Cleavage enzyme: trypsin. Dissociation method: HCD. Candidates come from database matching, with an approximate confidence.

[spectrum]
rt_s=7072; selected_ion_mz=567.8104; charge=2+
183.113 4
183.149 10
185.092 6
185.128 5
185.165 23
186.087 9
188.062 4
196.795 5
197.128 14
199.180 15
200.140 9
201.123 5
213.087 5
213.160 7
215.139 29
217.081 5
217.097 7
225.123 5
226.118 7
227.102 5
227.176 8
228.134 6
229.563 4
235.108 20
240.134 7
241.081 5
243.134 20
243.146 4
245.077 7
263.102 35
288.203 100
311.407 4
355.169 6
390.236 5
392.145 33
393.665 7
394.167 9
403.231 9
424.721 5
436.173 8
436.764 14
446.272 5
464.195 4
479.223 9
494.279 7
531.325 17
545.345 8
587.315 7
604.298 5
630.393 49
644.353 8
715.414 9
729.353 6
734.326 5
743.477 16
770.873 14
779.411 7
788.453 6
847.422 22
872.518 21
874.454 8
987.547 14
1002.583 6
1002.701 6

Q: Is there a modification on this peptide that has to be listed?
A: No modifications to list.

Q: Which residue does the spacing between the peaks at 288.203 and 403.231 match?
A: Measured gap 115.028 versus residue mass 115.027: a match to aspartate (D).

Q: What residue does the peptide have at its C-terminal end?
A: It is arginine (R).

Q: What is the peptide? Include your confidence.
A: FDEIVKDIR (prob. 99%)

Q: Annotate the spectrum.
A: 185.165 internal IV-CO; 213.160 internal IV; 215.139 internal EI-CO; 217.081 internal DE-CO; 225.123 internal EI-H2O; 235.108 a2; 243.134 internal EI; 245.077 internal DE; 263.102 b2; 288.203 y2; 392.145 b3; 403.231 y3; 436.764 y7^2+; 494.279 y8^2+; 531.325 y4; 604.298 b5; 630.393 y5; 743.477 y6; 847.422 b7; 872.518 y7; 987.547 y8

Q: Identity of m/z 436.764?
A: At m/z 436.764: y7^2+, corresponding to the last 7 residues (EIVKDIR), charge 2+.

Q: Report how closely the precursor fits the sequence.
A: Computed m/z 567.8113, giving -1.6 ppm error.

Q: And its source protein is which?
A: HTH HARE-type domain-containing protein (CT1399, Q8KCL6), residues 301 to 309.

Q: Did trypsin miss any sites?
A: 1 left uncut: after K6.